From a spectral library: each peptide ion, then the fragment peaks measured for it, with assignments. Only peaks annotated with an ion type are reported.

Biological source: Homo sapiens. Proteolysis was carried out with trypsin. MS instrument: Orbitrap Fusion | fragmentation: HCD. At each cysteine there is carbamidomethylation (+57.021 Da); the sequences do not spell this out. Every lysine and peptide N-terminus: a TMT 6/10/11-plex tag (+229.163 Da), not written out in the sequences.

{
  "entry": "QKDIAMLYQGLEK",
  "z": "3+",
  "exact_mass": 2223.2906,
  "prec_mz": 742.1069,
  "data": [[136.076, 0.152, "immonium Y"], [230.170, 0.464, "intact tag"], [376.275, 0.623, "y1"], [415.760, 0.523, "b3++"], [472.302, 0.125, "b4++"], [505.317, 0.320, "y2"], [507.821, 0.485, "b5++"], [573.341, 0.910, "b6++"], [618.404, 0.174, "y3"], [629.884, 1.000, "b7++"], [675.424, 0.899, "y4"], [711.415, 0.402, "b8++"], [775.444, 0.279, "b9++"], [786.453, 0.155, "y5-NH3"], [803.484, 0.377, "y5"], [803.953, 0.197, "b10++"], [966.546, 0.526, "y6"], [1014.634, 0.128, "b5"], [1079.633, 0.170, "y7"], [1145.672, 0.189, "b6"]]
}
Certainty: almost certain

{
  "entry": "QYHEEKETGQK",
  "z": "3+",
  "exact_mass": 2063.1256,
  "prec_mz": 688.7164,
  "data": [[110.071, 0.262, "immonium H"], [230.170, 1.000, "intact tag"], [358.229, 0.418, "b1"], [376.274, 0.214, "y1"], [521.291, 0.359, "b2"], [561.354, 0.147, "y3"], [574.855, 0.379, "y6++"], [637.344, 0.175, "b6++"], [639.377, 0.215, "y7++"], [662.401, 0.222, "y4"], [682.710, 0.351, "p-H2O+++"], [701.870, 0.198, "b7++"], [772.426, 0.291, "y9++"], [787.393, 0.232, "b4"], [853.957, 0.478, "y10++"], [916.431, 0.175, "b5"]]
}
Certainty: almost certain

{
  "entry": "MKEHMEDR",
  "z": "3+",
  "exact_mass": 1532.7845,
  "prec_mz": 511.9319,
  "data": [[110.071, 0.143, "immonium H"], [175.119, 1.000, "y1"], [230.170, 0.339, "intact tag"], [290.146, 0.534, "y2"], [424.259, 0.307, "b3++"], [492.789, 0.427, "b4++"], [505.931, 0.162, "p-H2O+++"], [558.309, 0.130, "b5++"], [622.831, 0.563, "b6++"], [680.344, 0.942, "b7++"], [687.288, 0.214, "y5"]]
}
Certainty: highly likely

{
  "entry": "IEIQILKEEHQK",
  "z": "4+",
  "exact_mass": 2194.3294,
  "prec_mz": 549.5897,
  "data": [[110.071, 0.482, "immonium H"], [230.170, 0.461, "intact tag"], [321.200, 0.269, "y3++"], [343.254, 0.275, "b1"], [376.276, 0.905, "y1"], [472.297, 0.352, "b2"], [504.335, 1.000, "y2"], [545.336, 0.515, "p-NH3++++"], [545.585, 0.439, "p-NH3++++ isotope"], [585.382, 0.359, "b3"], [628.872, 0.312, "y6++"], [641.393, 0.268, "y3"], [685.414, 0.472, "y7++"], [741.956, 0.282, "y8++"], [777.980, 0.627, "b9++"]]
}
Certainty: almost certain

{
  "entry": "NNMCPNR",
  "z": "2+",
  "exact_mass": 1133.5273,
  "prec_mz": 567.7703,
  "data": [[175.119, 0.629, "y1"], [230.170, 0.839, "intact tag"], [272.134, 0.177, "y2-NH3"], [344.212, 0.213, "b1"], [369.187, 0.376, "y3-NH3"], [386.214, 0.171, "y3"], [458.255, 0.328, "b2"], [559.258, 0.882, "p-NH3++"], [561.299, 0.191, "a3"], [589.297, 0.599, "b3"], [677.286, 0.151, "y5"], [721.331, 0.342, "a4"], [749.327, 1.000, "b4"], [791.327, 0.193, "y6"], [960.419, 0.286, "b6"]]
}
Certainty: almost certain